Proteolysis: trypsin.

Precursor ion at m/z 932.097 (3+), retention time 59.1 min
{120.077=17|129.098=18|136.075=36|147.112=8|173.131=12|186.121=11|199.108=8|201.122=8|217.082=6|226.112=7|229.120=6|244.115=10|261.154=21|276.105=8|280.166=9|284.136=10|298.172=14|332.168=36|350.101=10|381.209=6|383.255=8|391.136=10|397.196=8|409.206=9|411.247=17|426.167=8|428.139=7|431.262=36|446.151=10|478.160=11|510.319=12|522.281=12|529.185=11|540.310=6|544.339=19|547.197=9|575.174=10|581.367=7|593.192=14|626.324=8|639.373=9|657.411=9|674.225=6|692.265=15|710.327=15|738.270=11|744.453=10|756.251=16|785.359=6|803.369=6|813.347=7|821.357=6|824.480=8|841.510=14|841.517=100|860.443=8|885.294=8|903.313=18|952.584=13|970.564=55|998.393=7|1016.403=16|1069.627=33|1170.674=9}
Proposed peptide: DSM(ox)QDYFLYTDDNTVEPSLIVANK, 0.99
Modified residues: oxidation on M3; Molecular formula: C122H184N28O45S; Theoretical neutral mass: 2793.2691 Da; Intensity explained: 56%; Backbone bonds with an ion: 15 of 23; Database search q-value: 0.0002; Measured neutral mass: 2793.269 Da; Stretches of unproven order: D1-M3, Y9-N13, S18-L19, V21-A22
Annotated peaks:
136.08  imm(Y)
147.11  y1
201.12  int(TV)
217.08  int(TD)
229.12  int(VE)
261.15  y2
350.10  b3
426.17  int(DYF)
431.26  y4
446.15  int(TDDN)
478.16  b4
529.19  b5-CH4SO
544.34  y5
575.17  b5-H2O
581.37  int(PSLIVA)
593.19  b5
744.45  y7
756.25  b6
824.48  y8-NH3
841.52  y8
885.29  b7-H2O
903.31  b7
970.56  y9
998.39  b8-H2O
1016.40  b8
1069.63  y10
1170.67  y11